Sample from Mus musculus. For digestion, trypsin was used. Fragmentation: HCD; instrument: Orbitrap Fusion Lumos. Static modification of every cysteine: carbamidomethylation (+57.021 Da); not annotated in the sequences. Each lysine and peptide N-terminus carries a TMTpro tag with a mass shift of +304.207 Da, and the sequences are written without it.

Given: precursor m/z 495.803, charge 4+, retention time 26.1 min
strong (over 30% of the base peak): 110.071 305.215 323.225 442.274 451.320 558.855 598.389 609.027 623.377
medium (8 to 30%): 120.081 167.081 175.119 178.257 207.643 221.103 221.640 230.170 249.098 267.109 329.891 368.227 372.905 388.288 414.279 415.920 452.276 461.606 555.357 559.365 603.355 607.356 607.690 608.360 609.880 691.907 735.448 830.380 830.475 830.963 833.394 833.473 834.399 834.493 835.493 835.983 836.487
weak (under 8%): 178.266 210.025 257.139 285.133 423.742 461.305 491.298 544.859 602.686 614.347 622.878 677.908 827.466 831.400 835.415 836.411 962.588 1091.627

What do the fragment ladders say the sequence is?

Precursor neutral mass is 1979.183 Da (m/z 495.803, charge state 4+).

y ladder (C-terminus first), start = water + proton (19.018):
y1 451.320: +432.302 = K(+304.21)
y2 598.389: +147.069 = F
y3 735.448: +137.059 = H
Intact peptide (MH+) less the final y ion: 1244.74 = residues left unassigned

Here is the b series, read from the N-terminus and starting from a proton (1.007):
b1 442.274: +441.267 = H with the terminal +304.21
b2 555.357: +113.083 = L/I

Across the two ladders, b 555.357 to the complement of y 735.448: 690.39 = residues left unassigned

Putting the steps together: HL[690.39 Da]HFK. This is not a full sequence. Mass does not tell L from I, so L stands for either.

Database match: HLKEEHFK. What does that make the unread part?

The gap of 690.39 is K[+304.2071]EE, calculated 690.387.
Peptide mass: 1979.177 Da (calculated).

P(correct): 0.99
Assigned peaks:
y1: 451.320
y2: 598.389
y3: 735.448
y3^2+: 368.227
b1: 442.274
b1^2+: 221.640
b2: 555.357
b3^3+: 329.891
b4^2+: 558.855
b4^3+: 372.905
b5^2+: 623.377
b5^3+: 415.920
b6^2+: 691.907
b6^3+: 461.606
y4-H2O^2+: 423.742
a1: 414.279
precursor-H2O^4+: 491.298
internal EH-H2O: 249.098
internal HF-CO: 257.139
internal EH: 267.109
internal HF: 285.133
immonium H: 110.071
immonium F: 120.081
tag ion: 305.215